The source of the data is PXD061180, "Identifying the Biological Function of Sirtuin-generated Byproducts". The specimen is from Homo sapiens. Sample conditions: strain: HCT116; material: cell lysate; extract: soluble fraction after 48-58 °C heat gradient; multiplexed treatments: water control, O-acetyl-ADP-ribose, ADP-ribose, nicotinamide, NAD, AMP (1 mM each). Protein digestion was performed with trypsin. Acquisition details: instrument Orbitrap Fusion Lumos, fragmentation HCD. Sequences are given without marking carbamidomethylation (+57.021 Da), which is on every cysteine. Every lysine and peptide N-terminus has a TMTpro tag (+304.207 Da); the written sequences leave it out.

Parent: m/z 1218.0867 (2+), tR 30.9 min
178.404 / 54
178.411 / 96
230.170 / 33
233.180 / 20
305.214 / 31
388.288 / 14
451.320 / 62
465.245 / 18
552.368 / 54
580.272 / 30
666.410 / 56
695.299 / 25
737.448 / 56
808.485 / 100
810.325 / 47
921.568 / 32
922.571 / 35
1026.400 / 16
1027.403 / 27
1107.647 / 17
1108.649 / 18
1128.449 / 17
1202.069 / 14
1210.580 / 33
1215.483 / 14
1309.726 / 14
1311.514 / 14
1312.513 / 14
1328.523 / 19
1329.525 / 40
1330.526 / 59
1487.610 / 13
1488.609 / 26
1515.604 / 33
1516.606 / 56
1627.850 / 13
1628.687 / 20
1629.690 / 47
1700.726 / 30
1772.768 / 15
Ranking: {"CDDDSETSNWIAANTK": "almost certain, 99%"}
Modified residues: only the fixed ones
Calculated monoisotopic mass: 2434.1568 Da
Backbone bonds with an ion: 12 of 15
From protein: E3 ubiquitin-protein ligase ARIH1 (ARIH1, Q9Y4X5)
Location: 327-342
Order not fixed by the main ion series: S5-E6, T7-N9
Ion assignments: tag ion (305.21) | y1 (451.32) | b1 (465.25) | y2 (552.37) | b2 (580.27) | y3 (666.41) | b3 (695.30) | y4 (737.45) | y5 (808.49) | b4 (810.33) | y6 (921.57) | y6+i (922.57) | b6 (1026.40) | y7 (1107.65) | y7+i (1108.65) | b9 (1328.52)